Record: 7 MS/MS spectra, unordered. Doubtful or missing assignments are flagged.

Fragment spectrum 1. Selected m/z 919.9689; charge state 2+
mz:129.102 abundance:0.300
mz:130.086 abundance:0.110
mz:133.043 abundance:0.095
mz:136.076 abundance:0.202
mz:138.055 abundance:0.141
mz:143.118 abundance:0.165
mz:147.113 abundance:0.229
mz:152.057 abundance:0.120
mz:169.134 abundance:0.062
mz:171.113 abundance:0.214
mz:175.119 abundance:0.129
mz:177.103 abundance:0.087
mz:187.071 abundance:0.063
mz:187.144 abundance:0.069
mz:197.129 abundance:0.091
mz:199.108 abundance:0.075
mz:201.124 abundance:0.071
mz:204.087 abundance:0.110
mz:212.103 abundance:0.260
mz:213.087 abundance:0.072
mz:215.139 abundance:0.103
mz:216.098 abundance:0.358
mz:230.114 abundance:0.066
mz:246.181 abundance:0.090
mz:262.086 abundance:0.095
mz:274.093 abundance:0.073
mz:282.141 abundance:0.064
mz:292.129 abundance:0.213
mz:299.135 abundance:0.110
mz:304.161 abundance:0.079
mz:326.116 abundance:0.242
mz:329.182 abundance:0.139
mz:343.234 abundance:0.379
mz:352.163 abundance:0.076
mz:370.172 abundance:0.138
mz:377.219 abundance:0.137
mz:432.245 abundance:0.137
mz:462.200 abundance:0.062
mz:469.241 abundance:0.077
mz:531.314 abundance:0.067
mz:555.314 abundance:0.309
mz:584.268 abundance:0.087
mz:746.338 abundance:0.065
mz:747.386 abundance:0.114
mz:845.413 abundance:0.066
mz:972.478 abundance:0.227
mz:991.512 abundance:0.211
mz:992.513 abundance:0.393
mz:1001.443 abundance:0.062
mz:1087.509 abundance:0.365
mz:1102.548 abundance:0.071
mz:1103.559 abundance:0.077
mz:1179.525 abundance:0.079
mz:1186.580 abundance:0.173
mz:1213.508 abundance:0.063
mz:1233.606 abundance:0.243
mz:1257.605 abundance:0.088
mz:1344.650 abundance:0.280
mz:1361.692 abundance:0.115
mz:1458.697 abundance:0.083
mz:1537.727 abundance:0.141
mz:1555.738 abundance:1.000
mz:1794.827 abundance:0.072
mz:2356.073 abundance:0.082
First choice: VAIPNSAVDC[+57.0215]SGLPDPVK (very high)
Annotation: y1-H2O (129.102); y1-NH3 (130.086); Imm-C(cam) (133.043); a2 (143.118); y1 (147.113); b2 (171.113); y2 (246.181); internal PNS (299.135); y3 (343.234); internal PNSA (370.172); internal PNSAV (469.241); y5 (555.314); internal PNSAVD (584.268); y9 (972.478); y10 (1087.509); y11 (1186.580); y12 (1257.605); y13 (1344.650); y14 (1458.697); y15-H2O (1537.727); y15 (1555.738)

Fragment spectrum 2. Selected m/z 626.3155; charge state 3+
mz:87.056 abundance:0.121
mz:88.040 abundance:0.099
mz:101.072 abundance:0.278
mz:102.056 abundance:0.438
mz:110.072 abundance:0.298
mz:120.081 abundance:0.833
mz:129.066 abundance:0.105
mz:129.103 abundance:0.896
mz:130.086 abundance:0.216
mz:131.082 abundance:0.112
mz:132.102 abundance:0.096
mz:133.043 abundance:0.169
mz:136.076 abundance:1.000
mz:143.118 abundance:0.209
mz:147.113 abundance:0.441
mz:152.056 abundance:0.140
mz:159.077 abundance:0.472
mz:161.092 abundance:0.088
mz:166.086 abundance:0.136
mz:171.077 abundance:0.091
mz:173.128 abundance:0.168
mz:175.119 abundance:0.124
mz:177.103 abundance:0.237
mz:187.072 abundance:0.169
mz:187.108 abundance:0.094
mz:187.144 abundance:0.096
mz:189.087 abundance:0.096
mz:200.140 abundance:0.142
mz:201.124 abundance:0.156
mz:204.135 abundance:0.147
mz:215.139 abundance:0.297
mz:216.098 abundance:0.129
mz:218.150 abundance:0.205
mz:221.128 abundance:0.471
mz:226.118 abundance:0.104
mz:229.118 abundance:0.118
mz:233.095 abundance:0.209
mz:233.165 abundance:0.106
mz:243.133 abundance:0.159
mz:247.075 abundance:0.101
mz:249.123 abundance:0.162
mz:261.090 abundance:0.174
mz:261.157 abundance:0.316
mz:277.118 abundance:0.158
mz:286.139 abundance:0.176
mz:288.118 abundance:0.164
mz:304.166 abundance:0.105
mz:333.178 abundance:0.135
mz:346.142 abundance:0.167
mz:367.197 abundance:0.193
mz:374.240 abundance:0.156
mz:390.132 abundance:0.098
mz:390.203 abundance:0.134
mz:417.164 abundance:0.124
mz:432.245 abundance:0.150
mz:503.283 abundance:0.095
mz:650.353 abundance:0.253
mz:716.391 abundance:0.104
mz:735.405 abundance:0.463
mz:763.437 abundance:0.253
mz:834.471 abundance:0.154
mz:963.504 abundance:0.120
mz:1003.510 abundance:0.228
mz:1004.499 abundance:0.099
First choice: GNRPNSTNC[+57.0215]IIFEINK (high)
Annotation: Imm-N (87.056); Imm-E (102.056); Imm-F (120.081); y1-H2O (129.103); y1-NH3 (130.086); y2++ (131.082); Imm-C(cam) (133.043); y1 (147.113); y2 (261.157); y3 (374.240); y4 (503.283); y5 (650.353); y6 (763.437)

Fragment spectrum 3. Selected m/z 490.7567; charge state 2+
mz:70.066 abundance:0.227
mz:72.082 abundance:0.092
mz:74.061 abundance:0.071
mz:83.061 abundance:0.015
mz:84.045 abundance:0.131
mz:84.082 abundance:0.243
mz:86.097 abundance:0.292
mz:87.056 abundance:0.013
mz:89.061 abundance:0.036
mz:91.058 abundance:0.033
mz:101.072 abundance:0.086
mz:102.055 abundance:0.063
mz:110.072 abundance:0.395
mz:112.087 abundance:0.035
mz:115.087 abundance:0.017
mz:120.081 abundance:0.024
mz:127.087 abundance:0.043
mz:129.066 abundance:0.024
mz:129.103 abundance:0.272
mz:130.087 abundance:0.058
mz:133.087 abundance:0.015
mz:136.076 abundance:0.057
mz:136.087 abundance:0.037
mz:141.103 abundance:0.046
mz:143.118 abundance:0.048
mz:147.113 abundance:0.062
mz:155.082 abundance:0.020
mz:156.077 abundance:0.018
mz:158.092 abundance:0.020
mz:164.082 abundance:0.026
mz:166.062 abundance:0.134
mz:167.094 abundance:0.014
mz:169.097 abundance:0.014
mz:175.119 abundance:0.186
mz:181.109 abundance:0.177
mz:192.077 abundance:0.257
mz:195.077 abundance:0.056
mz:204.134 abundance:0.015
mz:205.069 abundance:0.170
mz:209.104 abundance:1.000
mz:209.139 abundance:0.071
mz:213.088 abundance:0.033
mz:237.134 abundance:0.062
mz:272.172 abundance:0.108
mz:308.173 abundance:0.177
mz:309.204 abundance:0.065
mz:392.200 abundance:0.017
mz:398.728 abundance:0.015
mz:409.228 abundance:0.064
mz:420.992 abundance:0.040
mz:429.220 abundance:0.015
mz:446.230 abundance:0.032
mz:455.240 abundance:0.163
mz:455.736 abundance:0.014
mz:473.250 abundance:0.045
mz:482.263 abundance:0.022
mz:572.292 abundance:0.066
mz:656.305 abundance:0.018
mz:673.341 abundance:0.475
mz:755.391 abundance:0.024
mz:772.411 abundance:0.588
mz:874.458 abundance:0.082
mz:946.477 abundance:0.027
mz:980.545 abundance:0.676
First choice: AHVTYHPR (very high)
Annotation: Imm-P (70.066); Imm-V (72.082); Imm-T (74.061); Imm-H (110.072); Imm-R-NH3 (112.087); Imm-Y (136.076); y1-NH3 (158.092); y1 (175.119); a2 (181.109); b2 (209.104); internal HV-CO (209.139); internal HV (237.134); y2 (272.172); b3 (308.173); y3-NH3 (392.200); y3 (409.228); y7-H2O++ (446.230); y7++ (455.240); y5 (673.341); y6-NH3 (755.391); y6 (772.411)

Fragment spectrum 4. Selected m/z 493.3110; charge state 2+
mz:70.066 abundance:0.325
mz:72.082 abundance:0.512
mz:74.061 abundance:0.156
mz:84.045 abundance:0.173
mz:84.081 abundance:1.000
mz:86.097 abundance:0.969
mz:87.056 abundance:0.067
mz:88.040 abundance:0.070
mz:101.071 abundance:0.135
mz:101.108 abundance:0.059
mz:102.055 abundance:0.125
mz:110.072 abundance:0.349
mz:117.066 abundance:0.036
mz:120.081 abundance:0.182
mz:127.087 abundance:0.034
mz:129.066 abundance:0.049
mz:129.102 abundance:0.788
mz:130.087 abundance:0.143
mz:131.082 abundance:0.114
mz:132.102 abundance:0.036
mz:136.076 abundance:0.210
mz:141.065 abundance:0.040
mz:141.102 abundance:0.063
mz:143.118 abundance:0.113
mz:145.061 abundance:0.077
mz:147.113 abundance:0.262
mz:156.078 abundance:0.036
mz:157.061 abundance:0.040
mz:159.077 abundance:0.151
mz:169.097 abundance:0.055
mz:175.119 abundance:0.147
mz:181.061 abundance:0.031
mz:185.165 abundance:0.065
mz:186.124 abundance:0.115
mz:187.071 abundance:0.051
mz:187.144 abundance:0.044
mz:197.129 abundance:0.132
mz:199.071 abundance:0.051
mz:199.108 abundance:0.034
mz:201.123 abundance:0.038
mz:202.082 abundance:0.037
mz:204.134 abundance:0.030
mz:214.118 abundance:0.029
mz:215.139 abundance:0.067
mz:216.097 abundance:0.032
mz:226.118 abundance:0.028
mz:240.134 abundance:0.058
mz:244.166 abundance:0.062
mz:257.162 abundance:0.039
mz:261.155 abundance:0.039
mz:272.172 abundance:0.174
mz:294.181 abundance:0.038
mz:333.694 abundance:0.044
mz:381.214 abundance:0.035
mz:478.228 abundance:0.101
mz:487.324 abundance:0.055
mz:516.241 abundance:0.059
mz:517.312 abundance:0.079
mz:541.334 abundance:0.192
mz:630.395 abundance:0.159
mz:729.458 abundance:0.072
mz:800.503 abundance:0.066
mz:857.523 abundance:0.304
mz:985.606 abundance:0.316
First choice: KGAVITQIR (very high)
Annotation: Imm-V (72.082); Imm-T (74.061); Imm-Q-NH3 (84.045); Imm-K-NH3 (84.081); Imm-L/I (86.097); Imm-Q (101.071); a1 (101.108); b2-NH3 (169.097); y1 (175.119); b2 (186.124); b3-NH3 (240.134); b3 (257.162); y4 (517.312); y5 (630.395); y6 (729.458); y7 (800.503); y8 (857.523)

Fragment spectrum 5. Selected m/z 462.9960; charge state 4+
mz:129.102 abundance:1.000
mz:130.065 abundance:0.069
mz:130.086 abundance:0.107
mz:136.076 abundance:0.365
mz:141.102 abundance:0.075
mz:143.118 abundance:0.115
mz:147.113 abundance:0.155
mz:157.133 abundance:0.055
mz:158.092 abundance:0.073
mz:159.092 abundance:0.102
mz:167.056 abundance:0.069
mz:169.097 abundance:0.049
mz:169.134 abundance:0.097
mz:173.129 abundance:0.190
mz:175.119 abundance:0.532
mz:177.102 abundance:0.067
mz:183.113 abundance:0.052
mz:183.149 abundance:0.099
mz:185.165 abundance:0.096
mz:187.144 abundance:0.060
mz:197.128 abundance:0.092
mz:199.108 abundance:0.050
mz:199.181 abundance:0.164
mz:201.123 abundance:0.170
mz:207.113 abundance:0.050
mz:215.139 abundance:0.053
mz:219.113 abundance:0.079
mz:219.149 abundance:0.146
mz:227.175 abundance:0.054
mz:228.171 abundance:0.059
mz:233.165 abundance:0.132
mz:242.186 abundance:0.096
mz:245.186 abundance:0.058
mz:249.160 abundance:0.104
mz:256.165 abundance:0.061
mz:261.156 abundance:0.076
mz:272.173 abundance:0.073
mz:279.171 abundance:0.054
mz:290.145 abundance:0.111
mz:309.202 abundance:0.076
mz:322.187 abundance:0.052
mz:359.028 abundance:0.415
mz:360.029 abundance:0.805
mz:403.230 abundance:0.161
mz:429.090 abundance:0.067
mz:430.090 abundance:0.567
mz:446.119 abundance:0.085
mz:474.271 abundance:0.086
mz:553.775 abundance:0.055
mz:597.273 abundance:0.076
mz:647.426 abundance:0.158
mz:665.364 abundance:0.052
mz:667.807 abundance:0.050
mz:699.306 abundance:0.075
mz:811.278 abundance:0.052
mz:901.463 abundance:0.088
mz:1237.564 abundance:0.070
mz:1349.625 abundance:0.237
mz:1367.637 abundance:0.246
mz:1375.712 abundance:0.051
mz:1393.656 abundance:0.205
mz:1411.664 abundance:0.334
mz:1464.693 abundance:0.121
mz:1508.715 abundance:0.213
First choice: KM[+15.9949]QMLKLDKENALDR (moderate); KMQM[+15.9949]LKLDKENAIDR (very low); KM[+15.9949]QMLKLDKENAIDR (very low)
Annotation (top candidate): y1-NH3 (158.092); y1 (175.119); y2 (290.145); y3 (403.230); y4 (474.271); b11 (1375.712)

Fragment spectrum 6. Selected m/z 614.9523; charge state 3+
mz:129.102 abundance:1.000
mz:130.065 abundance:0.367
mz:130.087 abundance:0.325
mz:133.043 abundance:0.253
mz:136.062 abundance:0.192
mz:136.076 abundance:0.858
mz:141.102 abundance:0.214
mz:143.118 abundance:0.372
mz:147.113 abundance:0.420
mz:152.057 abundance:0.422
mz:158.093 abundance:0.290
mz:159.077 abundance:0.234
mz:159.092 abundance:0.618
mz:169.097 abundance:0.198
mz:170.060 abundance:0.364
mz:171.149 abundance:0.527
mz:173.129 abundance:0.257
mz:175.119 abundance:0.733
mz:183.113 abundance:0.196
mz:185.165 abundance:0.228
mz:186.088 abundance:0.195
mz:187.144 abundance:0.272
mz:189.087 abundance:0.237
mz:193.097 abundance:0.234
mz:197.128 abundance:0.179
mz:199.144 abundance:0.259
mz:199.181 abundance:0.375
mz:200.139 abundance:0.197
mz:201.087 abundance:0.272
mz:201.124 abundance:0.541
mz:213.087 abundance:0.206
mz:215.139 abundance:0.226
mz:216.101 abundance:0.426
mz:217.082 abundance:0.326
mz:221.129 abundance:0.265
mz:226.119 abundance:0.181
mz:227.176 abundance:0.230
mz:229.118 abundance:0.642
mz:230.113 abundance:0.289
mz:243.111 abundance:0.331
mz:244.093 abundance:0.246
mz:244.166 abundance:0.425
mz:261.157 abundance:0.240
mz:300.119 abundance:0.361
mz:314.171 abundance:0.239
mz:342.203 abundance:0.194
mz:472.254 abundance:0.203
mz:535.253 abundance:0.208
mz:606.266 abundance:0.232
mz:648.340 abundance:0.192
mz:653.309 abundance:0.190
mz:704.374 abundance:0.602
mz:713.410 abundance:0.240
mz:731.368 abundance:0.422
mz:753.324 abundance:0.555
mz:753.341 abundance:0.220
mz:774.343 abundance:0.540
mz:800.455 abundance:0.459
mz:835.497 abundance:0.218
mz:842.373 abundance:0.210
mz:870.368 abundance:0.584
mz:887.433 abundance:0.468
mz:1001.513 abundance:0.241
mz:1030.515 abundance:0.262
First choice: WETFC[+57.0215]TNSLGETNKR (low)
Annotation: Imm-C(cam) (133.043); y1-NH3 (158.093); Imm-W (159.092); y1 (175.119); y6 (704.374); y9-NH3 (1001.513)

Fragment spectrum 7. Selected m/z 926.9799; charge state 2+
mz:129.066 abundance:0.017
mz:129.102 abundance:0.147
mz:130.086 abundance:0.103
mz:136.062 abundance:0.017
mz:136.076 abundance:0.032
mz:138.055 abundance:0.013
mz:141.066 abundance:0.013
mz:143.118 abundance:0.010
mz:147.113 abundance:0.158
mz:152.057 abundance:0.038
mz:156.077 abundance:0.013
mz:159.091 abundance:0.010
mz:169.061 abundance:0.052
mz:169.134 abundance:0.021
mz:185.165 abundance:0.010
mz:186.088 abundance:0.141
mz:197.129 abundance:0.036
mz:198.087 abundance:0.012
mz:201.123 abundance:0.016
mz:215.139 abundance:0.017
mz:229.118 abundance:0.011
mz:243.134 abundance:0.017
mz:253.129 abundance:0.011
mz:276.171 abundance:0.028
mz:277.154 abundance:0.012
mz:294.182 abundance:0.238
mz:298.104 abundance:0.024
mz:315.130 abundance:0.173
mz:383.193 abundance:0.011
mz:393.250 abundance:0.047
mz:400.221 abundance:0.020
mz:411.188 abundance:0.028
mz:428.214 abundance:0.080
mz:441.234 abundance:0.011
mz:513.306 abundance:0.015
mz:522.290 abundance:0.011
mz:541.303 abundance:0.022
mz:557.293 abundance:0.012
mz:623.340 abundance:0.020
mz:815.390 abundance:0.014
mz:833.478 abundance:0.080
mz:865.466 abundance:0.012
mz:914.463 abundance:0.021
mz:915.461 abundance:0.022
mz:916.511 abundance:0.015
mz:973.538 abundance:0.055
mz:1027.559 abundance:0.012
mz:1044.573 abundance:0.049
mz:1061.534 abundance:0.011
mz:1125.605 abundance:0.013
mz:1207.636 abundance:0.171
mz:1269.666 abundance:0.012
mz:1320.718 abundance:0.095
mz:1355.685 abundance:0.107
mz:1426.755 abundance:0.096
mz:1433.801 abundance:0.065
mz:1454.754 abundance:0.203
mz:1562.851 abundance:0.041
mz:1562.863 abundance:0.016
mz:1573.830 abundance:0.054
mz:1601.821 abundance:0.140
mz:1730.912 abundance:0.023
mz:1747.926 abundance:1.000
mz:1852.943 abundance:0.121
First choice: ANELLQVIDSSM[+15.9949]KNFK (high)
Annotation: y1-H2O (129.102); y1-NH3 (130.086); y1 (147.113); b2-NH3 (169.061); b2 (186.088); y2-H2O (276.171); y2-NH3 (277.154); y2 (294.182); b3-NH3 (298.104); b3 (315.130); a4 (400.221); b4-NH3 (411.188); b4 (428.214); a5 (513.306); b5 (541.303); precursor (1852.943)

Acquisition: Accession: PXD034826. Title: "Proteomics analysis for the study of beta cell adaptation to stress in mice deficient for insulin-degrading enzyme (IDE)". Source species: Mus musculus. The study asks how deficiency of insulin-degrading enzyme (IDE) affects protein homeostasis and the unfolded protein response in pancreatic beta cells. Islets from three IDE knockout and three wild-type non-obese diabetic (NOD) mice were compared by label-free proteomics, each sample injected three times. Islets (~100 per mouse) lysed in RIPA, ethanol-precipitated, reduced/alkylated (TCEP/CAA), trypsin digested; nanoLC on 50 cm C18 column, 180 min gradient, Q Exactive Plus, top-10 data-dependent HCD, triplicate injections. Cleavage enzyme: trypsin. The software merged each recognised isotope cluster into one peak at charge 1.